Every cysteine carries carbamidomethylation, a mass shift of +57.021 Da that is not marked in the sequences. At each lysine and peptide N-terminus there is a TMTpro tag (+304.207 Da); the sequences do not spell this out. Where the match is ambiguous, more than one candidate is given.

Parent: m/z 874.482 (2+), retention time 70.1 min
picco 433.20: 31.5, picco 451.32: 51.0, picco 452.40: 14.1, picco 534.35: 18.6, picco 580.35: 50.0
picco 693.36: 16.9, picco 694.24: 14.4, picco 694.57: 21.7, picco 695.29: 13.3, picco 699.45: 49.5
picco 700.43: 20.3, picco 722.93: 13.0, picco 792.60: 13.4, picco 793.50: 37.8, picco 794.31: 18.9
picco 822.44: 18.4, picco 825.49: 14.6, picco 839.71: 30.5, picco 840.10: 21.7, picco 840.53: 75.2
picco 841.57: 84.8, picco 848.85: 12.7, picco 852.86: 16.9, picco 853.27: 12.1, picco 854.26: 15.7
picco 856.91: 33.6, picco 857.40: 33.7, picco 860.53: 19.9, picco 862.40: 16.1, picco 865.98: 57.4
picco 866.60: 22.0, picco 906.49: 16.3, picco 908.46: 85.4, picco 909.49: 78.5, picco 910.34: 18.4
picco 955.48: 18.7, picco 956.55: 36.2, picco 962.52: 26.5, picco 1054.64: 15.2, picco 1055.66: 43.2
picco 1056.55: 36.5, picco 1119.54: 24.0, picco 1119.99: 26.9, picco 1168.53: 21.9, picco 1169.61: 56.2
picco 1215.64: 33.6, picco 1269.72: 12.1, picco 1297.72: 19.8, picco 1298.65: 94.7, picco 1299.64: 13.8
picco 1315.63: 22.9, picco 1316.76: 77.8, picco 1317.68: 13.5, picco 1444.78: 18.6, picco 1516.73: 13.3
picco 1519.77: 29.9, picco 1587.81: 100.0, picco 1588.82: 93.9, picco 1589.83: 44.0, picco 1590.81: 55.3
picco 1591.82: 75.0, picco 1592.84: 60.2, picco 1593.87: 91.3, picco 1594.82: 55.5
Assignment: QTCVDFIEK 99%
Mods: only the fixed ones
Elemental formula: C65[13C]14H128N14[15N]4O23S
Explained intensity: 26%
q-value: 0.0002
Taxon: Streptomyces formicae
Neutral mass: 1746.949 Da
Residues the ladder does not order: none
Peak identities:
433.20	b1
451.32	y1
452.40	y1+i
534.35	b2
580.35	y2
693.36	y3
793.50	b4
794.31	b4+i
822.44	y4-H2O
840.53	y4
908.46	b5
955.48	y5
1054.64	y6
1055.66	b6
1056.55	b6+i
1168.53	b7
1297.72	b8 or y8-H2O
1315.63	y8

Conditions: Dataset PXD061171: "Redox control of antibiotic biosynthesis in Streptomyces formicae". Taxonomy: Streptomyces formicae. Sample conditions: material: whole-cell biomass; medium: SFM agar; time: 5 days growth. Digestion of the proteins employed trypsin. The mass spectrometer used was Orbitrap Eclipse, with CID as the fragmentation method. Expect fragment mass errors of up to 0.5 m/z.